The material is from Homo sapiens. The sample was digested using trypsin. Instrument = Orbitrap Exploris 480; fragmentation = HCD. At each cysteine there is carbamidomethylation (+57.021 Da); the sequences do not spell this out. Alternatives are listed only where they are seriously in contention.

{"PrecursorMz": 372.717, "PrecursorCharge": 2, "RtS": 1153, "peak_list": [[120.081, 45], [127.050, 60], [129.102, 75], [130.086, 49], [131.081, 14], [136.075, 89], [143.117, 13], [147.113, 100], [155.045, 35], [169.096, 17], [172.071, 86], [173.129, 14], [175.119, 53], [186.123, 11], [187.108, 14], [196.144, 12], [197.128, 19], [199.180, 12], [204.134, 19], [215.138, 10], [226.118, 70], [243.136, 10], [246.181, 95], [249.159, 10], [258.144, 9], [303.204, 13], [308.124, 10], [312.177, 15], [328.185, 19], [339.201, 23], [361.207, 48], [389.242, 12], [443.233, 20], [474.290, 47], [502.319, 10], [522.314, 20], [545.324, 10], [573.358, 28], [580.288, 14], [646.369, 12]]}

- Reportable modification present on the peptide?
  No modification to report.

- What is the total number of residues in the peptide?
  Number of residues: 7.

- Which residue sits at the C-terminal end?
  Residue: lysine (K).

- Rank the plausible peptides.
  GNVLDVK
Posterior probability: 99%

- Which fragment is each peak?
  [(147.11, "y(1)"), (246.18, "y(2)"), (361.21, "y(3)"), (474.29, "y(4)"), (573.36, "y(5)"), (172.07, "b(2)"), (129.10, "y(1)-H2O"), (130.09, "y(1)-NH3"), (155.05, "b(2)-NH3"), (328.19, "internal VLD")]